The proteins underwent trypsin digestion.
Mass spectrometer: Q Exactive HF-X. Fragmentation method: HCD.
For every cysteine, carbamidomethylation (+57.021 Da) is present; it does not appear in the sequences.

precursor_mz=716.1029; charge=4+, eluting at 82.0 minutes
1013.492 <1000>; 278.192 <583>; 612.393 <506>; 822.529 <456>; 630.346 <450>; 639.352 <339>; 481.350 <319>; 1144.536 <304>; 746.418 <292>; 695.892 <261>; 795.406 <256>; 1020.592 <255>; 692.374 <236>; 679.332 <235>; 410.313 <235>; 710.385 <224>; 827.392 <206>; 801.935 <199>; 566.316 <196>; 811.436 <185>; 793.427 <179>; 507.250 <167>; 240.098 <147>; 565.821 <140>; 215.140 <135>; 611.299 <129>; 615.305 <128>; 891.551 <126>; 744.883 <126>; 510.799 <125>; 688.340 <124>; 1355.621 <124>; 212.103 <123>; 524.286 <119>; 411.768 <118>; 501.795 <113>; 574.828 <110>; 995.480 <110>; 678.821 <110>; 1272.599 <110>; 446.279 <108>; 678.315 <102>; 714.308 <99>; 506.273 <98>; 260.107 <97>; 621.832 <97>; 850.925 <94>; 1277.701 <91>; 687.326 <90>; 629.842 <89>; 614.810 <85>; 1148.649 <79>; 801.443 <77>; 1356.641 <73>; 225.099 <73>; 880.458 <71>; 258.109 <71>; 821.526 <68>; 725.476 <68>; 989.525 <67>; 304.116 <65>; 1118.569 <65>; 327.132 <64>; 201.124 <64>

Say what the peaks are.
mz,ion
278.192,y2 +PR[Label:13C(6)]
410.313,y3 +K[Label:2H(4)]
481.350,y4 +A
612.393,y5 +M
725.476,y6 +I
822.529,y7 +P
411.768,y7++
989.525,y8 +S[Phospho]
1118.569,y9 +E
688.340,y11++ +EQ
744.883,y12++ +I
795.406,y13++ +T
524.286,b5
710.385,b7 +SV
811.436,b8 +T
1013.492,b10 +SD
507.250,b10++
1144.536,b11 +M
1272.599,b12 +Q
687.326,b13++ +T
891.551,y8-H3PO4
446.279,y8-H3PO4++
1020.592,y9-H3PO4
510.799,y9-H3PO4++
1148.649,y10-H3PO4
574.828,y10-H3PO4++
614.810,y10-H2O++
615.305,y10-NH3++
1277.701,y11-H3PO4
639.352,y11-H3PO4++
679.332,y11-H2O++
695.892,y12-H3PO4++
746.418,y13-H3PO4++
850.925,y14-NH3++
506.273,b5-H2O
692.374,b7-H2O
793.427,b8-H2O
880.458,b9-H2O
995.480,b10-H2O
1355.621,b13-H2O
678.315,b13-H2O++
201.124,IS internal
215.140,TI internal
225.099,SH internal
240.098,EQ-H2O internal
258.109,EQ internal
260.107,MQ internal
304.116,TSD internal
678.821,b13-H2O++ M+1

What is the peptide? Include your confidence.
SVISHSVTSDMQTIEQES[Phospho]PIMAK[Label:2H(4)]PR[Label:13C(6)]
Chance of being right: 99%

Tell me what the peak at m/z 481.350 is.
m/z 481.350 is due to y4, that is, the last 4 residues (AKPR), charge 1+.